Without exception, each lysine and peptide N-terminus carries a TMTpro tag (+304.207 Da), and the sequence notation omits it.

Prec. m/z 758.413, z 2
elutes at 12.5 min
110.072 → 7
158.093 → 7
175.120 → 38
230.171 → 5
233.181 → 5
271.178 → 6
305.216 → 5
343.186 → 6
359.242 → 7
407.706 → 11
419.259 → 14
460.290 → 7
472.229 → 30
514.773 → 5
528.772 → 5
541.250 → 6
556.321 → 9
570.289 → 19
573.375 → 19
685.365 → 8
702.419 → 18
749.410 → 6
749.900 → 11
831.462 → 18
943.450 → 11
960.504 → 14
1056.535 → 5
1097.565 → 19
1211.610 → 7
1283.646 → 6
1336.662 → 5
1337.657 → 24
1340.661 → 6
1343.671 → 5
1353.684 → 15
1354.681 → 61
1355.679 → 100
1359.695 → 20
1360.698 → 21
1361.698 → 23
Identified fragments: y1 +R (175.120), y3 +AL (359.242), y4 +T (460.290), y5 +I (573.375), y6 +E (702.419), y7 +E (831.462), y8 +E (960.504), y9 +H (1097.565), b1 +N (419.259), b2 +H (556.321), b3 +E (685.365), b5 +EE (943.450), b5^2 (472.229), b6 +I (1056.535), b6^2 (528.772), y1-17 (158.093), y2-17 (271.178), b7-18^2 (570.289), parent-18^2 (749.410), parent-17^2 (749.900), imm H (110.072), cleaved tag (305.216)
Candidate: NHEEEITALR - very strong
Elemental formula: C58[13C]7H107N17[15N]2O22 | Share of listed intensity explained: 46% | Bonds covered: 8 of 9 | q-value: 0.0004 | Taxon: Mus musculus

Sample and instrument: The sample is from Mus musculus. Sample conditions: run type: fraction series; material: white adipose tissue; fraction: basic pH reverse phase fraction 12. The proteins underwent trypsin digestion. Fragmentation was carried out by HCD, with Q Exactive HF as the instrument.